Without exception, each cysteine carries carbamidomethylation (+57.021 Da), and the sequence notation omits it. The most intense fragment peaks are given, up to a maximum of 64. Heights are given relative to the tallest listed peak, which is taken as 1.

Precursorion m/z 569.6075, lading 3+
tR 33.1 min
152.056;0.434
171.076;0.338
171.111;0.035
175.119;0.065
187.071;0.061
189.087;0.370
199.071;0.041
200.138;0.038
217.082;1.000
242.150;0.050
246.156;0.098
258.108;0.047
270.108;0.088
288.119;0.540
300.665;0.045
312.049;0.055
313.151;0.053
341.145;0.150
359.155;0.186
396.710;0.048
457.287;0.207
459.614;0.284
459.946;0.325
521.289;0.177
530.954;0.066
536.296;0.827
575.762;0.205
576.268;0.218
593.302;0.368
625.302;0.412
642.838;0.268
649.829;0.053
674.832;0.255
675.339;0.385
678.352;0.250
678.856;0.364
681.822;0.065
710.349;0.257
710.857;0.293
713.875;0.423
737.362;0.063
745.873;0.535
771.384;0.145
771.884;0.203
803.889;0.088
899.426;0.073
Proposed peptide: TDAAVVENDRDM(ox)RAK
Confidence: almost certain
Mods: oxidation on M12; Chemical formula: C67H115N23O27S; Explained intensity: 70%; Cleavages seen: 7 of 14; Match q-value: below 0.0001; From protein: Peptide/opine/nickel uptake family ABC transporter, periplasmic substrate-binding protein (SPO1543, Q5LT71); Protein positions: 470-484; Protein's organism: Ruegeria pomeroyi
What each peak is:
AV internal: 171.111
DA internal: 187.071
a2: 189.087
b2-H2O: 199.071
y2-H2O: 200.138
b2: 217.082
AAV internal: 242.150
DAA internal: 258.108
b3-H2O: 270.108
b3: 288.119
b4-H2O: 341.145
b4: 359.155
y6²⁺: 396.710
y4-CH4SO: 457.287
y4: 521.289
y9²⁺: 575.762
y9²⁺ isotope: 576.268
y10-CH4SO²⁺: 593.302
y10²⁺: 625.302
y11-CH4SO²⁺: 642.838
y11²⁺: 674.832
y11²⁺ isotope: 675.339
y12-CH4SO²⁺: 678.352
y12-CH4SO²⁺ isotope: 678.856
y12²⁺: 710.349
y12²⁺ isotope: 710.857
y13-CH4SO²⁺: 713.875
y13-NH3²⁺: 737.362
y13²⁺: 745.873

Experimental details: The study covers Alteromonas macleodii and Ruegeria pomeroyi DSS-3. Two copiotrophic marine bacteria, Ruegeria pomeroyi DSS-3 and Alteromonas macleodii MIT1002, were grown in batch culture on glucose, acetate, or both at equal carbon equivalents. Growth, uptake, respiration and gene and protein expression were followed through the growth cycle to understand determinants of bacterial growth and carbon use efficiency. Proteomes of biological triplicates were measured by label-free LC-MS/MS. The digest was prepared with trypsin. Measured on Orbitrap Fusion.